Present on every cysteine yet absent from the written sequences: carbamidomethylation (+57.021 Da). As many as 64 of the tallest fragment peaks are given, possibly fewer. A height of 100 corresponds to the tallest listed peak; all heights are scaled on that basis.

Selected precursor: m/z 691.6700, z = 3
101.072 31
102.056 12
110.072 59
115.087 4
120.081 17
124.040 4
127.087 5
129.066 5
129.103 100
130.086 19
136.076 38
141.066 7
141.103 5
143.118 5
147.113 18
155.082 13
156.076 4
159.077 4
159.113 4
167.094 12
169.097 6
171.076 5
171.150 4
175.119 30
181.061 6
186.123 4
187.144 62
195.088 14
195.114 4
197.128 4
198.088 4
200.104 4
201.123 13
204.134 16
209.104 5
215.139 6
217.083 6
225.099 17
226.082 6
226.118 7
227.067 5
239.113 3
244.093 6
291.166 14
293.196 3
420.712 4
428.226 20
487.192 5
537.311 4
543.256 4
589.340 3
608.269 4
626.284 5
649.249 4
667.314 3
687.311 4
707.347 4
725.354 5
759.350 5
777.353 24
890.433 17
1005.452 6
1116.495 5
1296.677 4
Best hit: TLKGHTDSVQ[Deamidated]DISFDHSGK - 55%; else TLKGHTDSVQDISFDHSGK as its M+1 isotope - 45%
What each peak is (top candidate):
110.07	imm(H)
120.08	imm(F)
129.10	y1-18
130.09	y1-17
147.11	y1
167.09	int. GH-28
186.12	y2-18
187.14	a2
195.09	int. GH
197.13	b2-18
201.12	int. IS
204.13	y2
215.14	b2
217.08	int. TD
225.10	int. HS
239.11	int. HT
291.17	y3
420.71	b8^2
428.23	y4
487.19	int. SFDH
537.31	b5
543.26	y5
759.35	y7-18
777.35	y7
890.43	y8
1005.45	y9
1116.50	y10-18

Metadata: Sample species: Homo sapiens. Sample details: strain: HUVEC (primary human umbilical vein endothelial cells); material: endothelial cells; extract: cytoplasmic protein fraction; treatment: untreated control; method: Q Exactive, data-dependent acquisition, label-free. Protein cleavage by trypsin. Fragmentation by HCD.